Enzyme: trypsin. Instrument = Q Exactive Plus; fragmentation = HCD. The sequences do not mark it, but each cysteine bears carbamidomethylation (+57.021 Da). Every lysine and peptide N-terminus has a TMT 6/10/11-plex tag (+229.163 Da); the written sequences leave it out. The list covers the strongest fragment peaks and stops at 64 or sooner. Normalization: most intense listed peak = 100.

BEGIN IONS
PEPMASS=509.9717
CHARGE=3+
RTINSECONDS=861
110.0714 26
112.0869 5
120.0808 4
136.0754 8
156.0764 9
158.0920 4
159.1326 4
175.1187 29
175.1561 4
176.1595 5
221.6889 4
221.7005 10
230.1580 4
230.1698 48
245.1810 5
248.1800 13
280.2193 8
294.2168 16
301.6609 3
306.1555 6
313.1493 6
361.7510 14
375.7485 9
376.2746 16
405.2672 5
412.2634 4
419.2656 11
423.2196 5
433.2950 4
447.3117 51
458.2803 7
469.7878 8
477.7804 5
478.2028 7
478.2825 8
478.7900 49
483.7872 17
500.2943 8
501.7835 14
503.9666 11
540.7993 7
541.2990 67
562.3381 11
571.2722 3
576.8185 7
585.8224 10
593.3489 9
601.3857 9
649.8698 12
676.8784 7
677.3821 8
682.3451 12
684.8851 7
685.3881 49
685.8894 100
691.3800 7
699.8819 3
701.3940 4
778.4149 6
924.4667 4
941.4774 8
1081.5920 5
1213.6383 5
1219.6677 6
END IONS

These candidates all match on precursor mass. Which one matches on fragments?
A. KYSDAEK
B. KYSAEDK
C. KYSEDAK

The answer is C, KYSEDAK.

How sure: 99%
Peak labels: 136.0754 immonium Y | 230.1698 cleaved tag | 294.2168 b1++ | 375.7485 b2++ | 376.2746 y1 | 419.2656 b3++ | 447.3117 y2 | 483.7872 b4++ | 503.9666 p-H2O+++ | 541.2990 b5++ | 562.3381 y3 | 576.8185 b6++ | 691.3800 y4 | 778.4149 y5 | 941.4774 y6 | 1081.5920 b5